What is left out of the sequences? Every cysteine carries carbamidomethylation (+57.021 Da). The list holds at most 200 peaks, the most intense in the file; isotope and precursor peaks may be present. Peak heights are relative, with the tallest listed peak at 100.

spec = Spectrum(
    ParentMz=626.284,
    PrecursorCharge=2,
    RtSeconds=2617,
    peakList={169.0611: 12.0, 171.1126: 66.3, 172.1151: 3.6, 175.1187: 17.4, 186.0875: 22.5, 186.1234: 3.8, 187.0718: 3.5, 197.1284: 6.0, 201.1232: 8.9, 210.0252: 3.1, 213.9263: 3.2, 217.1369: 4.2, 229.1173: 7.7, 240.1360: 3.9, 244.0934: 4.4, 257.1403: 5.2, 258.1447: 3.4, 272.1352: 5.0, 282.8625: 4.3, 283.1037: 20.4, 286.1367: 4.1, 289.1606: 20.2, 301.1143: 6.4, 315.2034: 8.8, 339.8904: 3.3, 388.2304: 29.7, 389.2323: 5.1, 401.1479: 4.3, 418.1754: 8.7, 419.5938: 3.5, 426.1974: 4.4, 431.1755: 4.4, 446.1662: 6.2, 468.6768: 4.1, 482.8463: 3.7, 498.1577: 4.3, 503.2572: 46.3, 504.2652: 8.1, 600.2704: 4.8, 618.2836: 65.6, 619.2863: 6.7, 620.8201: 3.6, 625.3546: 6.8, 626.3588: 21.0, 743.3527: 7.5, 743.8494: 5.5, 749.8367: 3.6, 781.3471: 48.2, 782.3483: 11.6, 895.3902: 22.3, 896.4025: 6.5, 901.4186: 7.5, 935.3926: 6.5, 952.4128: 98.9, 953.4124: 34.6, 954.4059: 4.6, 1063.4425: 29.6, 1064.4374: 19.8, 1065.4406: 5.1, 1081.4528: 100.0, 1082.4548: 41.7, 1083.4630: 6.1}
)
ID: AVEGNYDDVNR
P(correct): 0.99
Alternatives: nothing close
Chemical formula: C51H78N16O21 | Explained intensity: 80% | Backbone bonds with an ion: 9 of 10 | From protein: Threonine synthase (thrC1, O66864) | Position in protein: 176-186 | Species: Aquifex aeolicus | Precursor neutral mass: 1250.553 Da | Residues whose order the peaks leave open: A1-V2
Assigned peaks:
* 169.0611 = EG-H2O internal
* 171.1126 = b2+
* 172.1151 = b2+ M+1
* 175.1187 = y1+
* 187.0718 = EG internal
* 201.1232 = VE-CO internal
* 229.1173 = VE internal
* 272.1352 = y2-NH3+
* 283.1037 = EGN-H2O internal
* 289.1606 = y2+
* 301.1143 = EGN internal
* 388.2304 = y3+
* 389.2323 = y3+ M+1
* 503.2572 = y4+
* 504.2652 = y4+ M+1
* 600.2704 = y5-H2O+
* 618.2836 = y5+
* 619.2863 = y5+ M+1
* 781.3471 = y6+
* 782.3483 = y6+ M+1
* 895.3902 = y7+
* 935.3926 = y8-NH3+
* 952.4128 = y8+
* 953.4124 = y8+ M+1
* 1063.4425 = y9-H2O+
* 1064.4374 = y9-H2O+ M+1
* 1065.4406 = y9-H2O+ M+2
* 1081.4528 = y9+
* 1082.4548 = y9+ M+1
* 1083.4630 = y9+ M+2

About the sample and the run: In terms of species, the sample is from Aquifex aeolicus. Shotgun proteomic profiling of the chemolithoautotrophic hyperthermophile Aquifex aeolicus grown on hydrogen, thiosulfate and CO2, to check which carbon fixation enzymes (reverse TCA cycle, putative Wood-Ljungdahl-like pathway) are produced. These two runs are duplicate total-protein extracts prepared with the S-Trap method; there is no experimental contrast. Conditions of this sample: strain: VF5; material: cells; medium: SME mineral medium with thiosulfate under H2/CO2; time: late exponential phase; extract: total protein extract (5% SDS), S-Trap digestion. The digest was prepared with trypsin. Fragmentation by HCD; spectra measured on Q Exactive.